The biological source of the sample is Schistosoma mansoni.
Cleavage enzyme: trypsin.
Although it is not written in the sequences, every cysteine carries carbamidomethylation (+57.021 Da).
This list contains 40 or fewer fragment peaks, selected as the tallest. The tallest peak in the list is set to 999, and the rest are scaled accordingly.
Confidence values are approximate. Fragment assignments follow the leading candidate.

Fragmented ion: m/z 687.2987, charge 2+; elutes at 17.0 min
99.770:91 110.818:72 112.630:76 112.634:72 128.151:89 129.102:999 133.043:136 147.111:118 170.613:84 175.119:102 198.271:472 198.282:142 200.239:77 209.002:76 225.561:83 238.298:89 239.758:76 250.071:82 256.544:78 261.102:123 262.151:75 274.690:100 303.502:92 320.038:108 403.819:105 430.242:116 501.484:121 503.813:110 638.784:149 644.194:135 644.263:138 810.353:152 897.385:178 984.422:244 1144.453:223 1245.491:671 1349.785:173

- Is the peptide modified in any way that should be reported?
  No, nothing to report.

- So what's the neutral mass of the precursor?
  The m/z less the proton mass (1.00728), all multiplied by 2, is 1372.583 Da.

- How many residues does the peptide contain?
  The peptide has 12 residues.

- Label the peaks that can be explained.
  {"y(1) +R": 175.119, "y(4) +PSA": 430.242, "y(7) +CGY": 810.353, "y(8) +S": 897.385, "y(9) +S": 984.422, "y(10) +C": 1144.453, "y(11) +T": 1245.491, "C(cam) immonium": 133.043}

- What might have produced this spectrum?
  * KTCSSCGYPSAR (0.99)

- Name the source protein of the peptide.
  Large ribosomal subunit protein eL37 (RPL37, O44125), residues 32 to 43.

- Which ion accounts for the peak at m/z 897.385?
  At m/z 897.385: y(8), corresponding to the last 8 residues (SCGYPSAR), charge 1+.